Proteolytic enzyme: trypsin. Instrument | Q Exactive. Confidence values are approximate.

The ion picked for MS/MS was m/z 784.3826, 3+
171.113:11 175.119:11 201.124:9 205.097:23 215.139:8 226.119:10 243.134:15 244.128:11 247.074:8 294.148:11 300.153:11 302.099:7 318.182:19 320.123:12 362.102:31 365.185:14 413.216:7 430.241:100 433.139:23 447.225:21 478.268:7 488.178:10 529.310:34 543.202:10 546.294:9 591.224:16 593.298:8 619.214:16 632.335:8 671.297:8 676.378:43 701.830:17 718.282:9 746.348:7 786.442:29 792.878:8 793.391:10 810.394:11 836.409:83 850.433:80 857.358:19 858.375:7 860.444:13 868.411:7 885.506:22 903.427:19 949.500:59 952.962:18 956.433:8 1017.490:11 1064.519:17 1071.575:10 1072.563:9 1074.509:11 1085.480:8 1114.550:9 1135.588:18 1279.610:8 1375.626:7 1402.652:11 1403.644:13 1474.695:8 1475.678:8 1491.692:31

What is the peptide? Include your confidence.
FGLEVADKPDSQDIC(cam)FVPTGR, almost certain, 99%

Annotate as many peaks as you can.
- y1, 175.12
- y4, 430.24
- y5, 529.31
- y6, 676.38
- y7, 836.41
- y8, 949.50
- y9, 1064.52
- y11, 1279.61
- y13, 1491.69
- y13^2, 746.35
- y14^2, 810.39
- y16^2, 903.43
- y17^2, 952.96
- y18^2, 1017.49
- b2, 205.10
- b3, 318.18
- b4, 447.23
- b5, 546.29
- b8, 860.44
- b13, 1402.65
- b13^2, 701.83
- y4-NH3, 413.22
- GL internal, 171.11
- LE-CO internal, 215.14
- LE internal, 243.13
- DK internal, 244.13
- PDSQD internal, 543.20
- b13+i, 1403.64

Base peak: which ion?
For m/z 430.241, the assignment is y4: the last 4 residues (PTGR), charge 1+.

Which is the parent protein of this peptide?
tRNA-specific 2-thiouridylase MnmA (mnmA, A0A3G8M2I4, Methylocystis rosea), residues 200 to 220.

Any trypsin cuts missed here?
Zero missed sites.

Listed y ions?
y1, y4, y5, y6, y7, y8, y9, y11, y13, y14, y16, y17 and y18.